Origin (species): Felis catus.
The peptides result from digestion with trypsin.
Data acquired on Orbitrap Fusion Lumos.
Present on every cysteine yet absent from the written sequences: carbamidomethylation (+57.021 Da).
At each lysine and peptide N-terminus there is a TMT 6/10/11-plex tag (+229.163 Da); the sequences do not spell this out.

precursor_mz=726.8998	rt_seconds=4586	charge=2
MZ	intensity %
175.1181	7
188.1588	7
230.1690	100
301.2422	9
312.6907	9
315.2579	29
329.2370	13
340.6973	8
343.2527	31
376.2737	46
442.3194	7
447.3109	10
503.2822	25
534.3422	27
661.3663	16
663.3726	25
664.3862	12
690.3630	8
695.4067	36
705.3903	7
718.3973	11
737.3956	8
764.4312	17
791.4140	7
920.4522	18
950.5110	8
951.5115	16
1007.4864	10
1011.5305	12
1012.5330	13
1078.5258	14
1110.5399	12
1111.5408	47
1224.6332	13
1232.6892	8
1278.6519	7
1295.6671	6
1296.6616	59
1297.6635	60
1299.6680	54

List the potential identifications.
ICWTESAK
Confidence: confident

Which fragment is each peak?
230.1690: cleaved tag | 315.2579: a1 | 343.2527: b1 | 376.2737: y1 | 447.3109: y2 | 503.2822: b2 | 534.3422: y3 | 661.3663: a3 | 764.4312: y5 | 950.5110: y6 | 1110.5399: y7